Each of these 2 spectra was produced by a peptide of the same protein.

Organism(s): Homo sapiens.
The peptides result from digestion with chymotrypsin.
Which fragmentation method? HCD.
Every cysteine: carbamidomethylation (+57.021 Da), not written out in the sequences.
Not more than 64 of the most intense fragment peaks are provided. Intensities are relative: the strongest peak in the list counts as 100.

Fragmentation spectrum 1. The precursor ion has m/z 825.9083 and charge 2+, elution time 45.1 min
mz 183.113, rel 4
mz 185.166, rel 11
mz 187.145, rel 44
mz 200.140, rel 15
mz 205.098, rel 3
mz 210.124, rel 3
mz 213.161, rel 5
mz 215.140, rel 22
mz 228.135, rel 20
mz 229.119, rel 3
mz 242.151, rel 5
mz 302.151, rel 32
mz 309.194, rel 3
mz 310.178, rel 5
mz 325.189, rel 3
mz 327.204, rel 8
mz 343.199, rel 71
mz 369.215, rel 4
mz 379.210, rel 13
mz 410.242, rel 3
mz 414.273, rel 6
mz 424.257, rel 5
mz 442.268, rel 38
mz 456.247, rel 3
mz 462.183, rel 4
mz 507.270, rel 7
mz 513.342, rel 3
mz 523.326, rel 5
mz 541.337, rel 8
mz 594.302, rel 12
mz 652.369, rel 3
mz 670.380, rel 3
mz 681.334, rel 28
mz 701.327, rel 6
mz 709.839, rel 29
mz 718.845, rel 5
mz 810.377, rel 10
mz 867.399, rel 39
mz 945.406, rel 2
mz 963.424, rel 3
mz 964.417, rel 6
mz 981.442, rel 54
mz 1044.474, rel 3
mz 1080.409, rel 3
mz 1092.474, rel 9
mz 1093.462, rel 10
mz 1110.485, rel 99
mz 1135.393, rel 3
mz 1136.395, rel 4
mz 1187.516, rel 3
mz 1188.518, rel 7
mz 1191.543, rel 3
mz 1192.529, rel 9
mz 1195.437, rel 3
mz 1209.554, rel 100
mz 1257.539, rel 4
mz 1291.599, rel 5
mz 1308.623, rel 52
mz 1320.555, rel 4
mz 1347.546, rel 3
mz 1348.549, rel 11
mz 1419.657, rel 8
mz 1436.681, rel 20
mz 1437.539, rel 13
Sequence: TIQVVENGESSQGRF
Match confidence: high
Interpreted peaks: 1209.554 -> y11+; 1110.485 -> y10+; 343.199 -> b3+; 981.442 -> y9+; 1308.623 -> y12+; 187.145 -> a2+; 867.399 -> y8+; 442.268 -> b4+; 709.839 -> y13-H2O++; 681.334 -> y6+; 215.140 -> b2+; 228.135 -> internal-QV; 1436.681 -> y13+; 200.140 -> internal-QV-CO; 379.210 -> y3+; 594.302 -> y5+; 1093.462 -> y10-NH3+; 810.377 -> y7+; 1092.474 -> y10-H2O+; 1192.529 -> y11-NH3+; 541.337 -> b5+; 1419.657 -> y13-NH3+; 327.204 -> internal-QVV; 507.270 -> y4+; 964.417 -> y9-NH3+; 414.273 -> a4+; 242.151 -> internal-IQ; 424.257 -> b4-H2O+; 1291.599 -> y12-NH3+; 523.326 -> b5-H2O+; 718.845 -> y13++; 670.380 -> b6+; 1191.543 -> y11-H2O+; 456.247 -> internal-QVVE; 229.119 -> internal-VE; 963.424 -> y9-H2O+; 513.342 -> a5+; 325.189 -> b3-H2O+; 652.369 -> b6-H2O+

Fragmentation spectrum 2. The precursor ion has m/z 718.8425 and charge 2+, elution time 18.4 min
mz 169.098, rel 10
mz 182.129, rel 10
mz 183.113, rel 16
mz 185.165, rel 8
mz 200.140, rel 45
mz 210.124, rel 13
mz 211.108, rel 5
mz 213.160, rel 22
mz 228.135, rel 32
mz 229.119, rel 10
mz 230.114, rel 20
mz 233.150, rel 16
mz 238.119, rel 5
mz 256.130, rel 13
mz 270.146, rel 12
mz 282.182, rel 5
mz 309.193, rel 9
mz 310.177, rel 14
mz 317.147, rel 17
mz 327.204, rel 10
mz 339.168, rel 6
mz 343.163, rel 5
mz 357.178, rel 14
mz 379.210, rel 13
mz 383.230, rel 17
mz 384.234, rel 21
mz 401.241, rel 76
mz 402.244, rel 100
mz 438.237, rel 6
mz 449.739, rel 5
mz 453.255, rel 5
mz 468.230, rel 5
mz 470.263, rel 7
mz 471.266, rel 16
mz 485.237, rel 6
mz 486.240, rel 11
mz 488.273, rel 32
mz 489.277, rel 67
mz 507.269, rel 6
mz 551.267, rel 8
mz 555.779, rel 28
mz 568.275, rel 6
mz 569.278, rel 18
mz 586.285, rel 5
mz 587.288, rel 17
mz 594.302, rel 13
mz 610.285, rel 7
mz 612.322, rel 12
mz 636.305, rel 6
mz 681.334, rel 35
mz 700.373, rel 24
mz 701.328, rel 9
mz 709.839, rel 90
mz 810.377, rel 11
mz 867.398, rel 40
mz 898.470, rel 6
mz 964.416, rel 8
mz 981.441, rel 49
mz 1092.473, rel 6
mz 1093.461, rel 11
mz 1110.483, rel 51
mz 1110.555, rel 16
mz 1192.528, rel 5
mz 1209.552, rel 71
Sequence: QVVENGESSQGRF
Match confidence: high
Interpreted peaks: 709.839 -> precursor-H2O++; 1209.552 -> y11+; 1110.483 -> y10+; 981.441 -> y9+; 200.140 -> a2+; 867.398 -> y8+; 681.334 -> y6+; 228.135 -> b2+; 310.177 -> b3-NH3+; 210.124 -> b2-H2O+; 594.302 -> y5+; 379.210 -> y3+; 810.377 -> y7+; 1093.461 -> y10-NH3+; 327.204 -> b3+; 229.119 -> internal-VE; 309.193 -> b3-H2O+; 964.416 -> y9-NH3+; 610.285 -> b6-NH3+; 507.269 -> y4+; 1092.473 -> y10-H2O+; 438.237 -> b4-H2O+; 636.305 -> b12++; 211.108 -> b2-NH3+; 1192.528 -> y11-NH3+; 343.163 -> internal-VEN

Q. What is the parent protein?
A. Uromodulin (UMOD, P07911).

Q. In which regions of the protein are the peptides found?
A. TIQVVENGESSQGRF (534-548), QVVENGESSQGRF (536-548).

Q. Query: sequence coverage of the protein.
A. Coverage = 15/640 residues = 2%.